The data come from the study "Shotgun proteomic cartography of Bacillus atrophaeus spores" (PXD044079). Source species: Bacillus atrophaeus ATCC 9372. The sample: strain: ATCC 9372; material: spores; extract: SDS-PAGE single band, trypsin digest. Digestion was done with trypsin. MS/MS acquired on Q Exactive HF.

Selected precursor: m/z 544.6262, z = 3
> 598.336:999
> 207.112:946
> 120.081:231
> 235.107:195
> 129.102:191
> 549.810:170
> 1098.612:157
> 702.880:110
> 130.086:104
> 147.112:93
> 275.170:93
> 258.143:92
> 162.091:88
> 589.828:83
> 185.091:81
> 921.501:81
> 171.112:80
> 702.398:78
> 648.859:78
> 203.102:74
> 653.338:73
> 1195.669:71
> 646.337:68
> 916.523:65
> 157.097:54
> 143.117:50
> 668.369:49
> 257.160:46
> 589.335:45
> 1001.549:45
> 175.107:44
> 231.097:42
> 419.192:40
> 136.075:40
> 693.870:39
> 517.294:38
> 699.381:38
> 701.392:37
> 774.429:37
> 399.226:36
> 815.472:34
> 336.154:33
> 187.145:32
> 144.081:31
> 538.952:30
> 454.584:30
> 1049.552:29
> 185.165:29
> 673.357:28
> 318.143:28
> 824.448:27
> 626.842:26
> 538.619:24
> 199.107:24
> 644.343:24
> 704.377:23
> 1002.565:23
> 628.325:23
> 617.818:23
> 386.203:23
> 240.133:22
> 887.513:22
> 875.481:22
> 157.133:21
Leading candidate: SFTTPPNLKELEQK
Reliability: 99%
Mods: none
Monoisotopic mass: 1630.8566 Da
Mass error: +0.1 ppm
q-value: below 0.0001
Species: Bacillus atrophaeus
Measured neutral mass: 1630.857 Da
Residues the ladder does not order: S1-F2, L11-E12
Assigned peaks: [(598.336, "y10^2"), (207.112, "a2"), (120.081, "F immonium"), (235.107, "b2"), (129.102, "y1-H2O"), (549.810, "y9^2"), (1098.612, "y9"), (130.086, "y1-NH3"), (147.112, "y1"), (275.170, "y2"), (258.143, "y2-NH3"), (589.828, "y10-NH3^2"), (185.091, "internal TT-H2O"), (171.112, "internal TP-CO"), (648.859, "y11^2"), (203.102, "internal TT"), (1195.669, "y10"), (646.337, "y5"), (257.160, "y2-H2O"), (589.335, "y10-H2O^2"), (1001.549, "y8"), (175.107, "internal TT-CO"), (419.192, "b4-H2O"), (517.294, "y4"), (699.381, "y12^2"), (774.429, "y6"), (336.154, "b3"), (538.952, "parent-NH3^3"), (318.143, "b3-H2O"), (538.619, "parent-H2O^3"), (199.107, "internal TP"), (628.325, "y5-H2O"), (386.203, "y3-H2O"), (887.513, "y7")]